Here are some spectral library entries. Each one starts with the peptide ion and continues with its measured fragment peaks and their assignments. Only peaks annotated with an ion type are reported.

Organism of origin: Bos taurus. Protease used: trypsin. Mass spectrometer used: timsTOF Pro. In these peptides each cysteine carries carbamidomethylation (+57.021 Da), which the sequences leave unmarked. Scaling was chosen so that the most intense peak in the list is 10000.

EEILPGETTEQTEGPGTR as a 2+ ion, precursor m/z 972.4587
	372.171|4410 = b3
	430.242|551 = y4
	467.255|313 = b4-H2O
	485.255|3266 = b4
	487.263|3251 = y5
	582.305|1002 = b5
	616.310|213 = y6
	717.348|1439 = y7
	730.331|8934 = y14²⁺
	750.361|462 = b7-H2O
	768.376|430 = b7
	786.869|2296 = y15²⁺
	843.413|959 = y16²⁺
	845.406|1236 = y8
	869.432|416 = b8
	1075.499|266 = y10
	1099.502|426 = b10
	1305.587|217 = y12
	1328.617|174 = b12
	1442.640|1435 = y14-NH3
	1459.665|4579 = y14
	1943.920|10000 = prec
Chance of being right: 99%

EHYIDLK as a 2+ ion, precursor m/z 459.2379
	239.115|817 = a2
	242.187|703 = y2-H2O
	249.098|4053 = b2-H2O
	260.198|5508 = y2
	267.109|1299 = b2
	301.128|1293 = int(HY)
	375.222|3745 = y3
	392.180|3396 = int(YID)
	394.719|1514 = y6²⁺
	402.183|764 = a3
	412.159|3047 = b3-H2O
	430.171|5493 = b3
	488.305|1829 = y4
	529.238|7856 = int(HYID)
	543.252|1339 = b4
	640.269|4172 = b5-H2O
	651.364|10000 = y5
	658.281|2030 = b5
	788.424|824 = y6
Chance of being right: 99%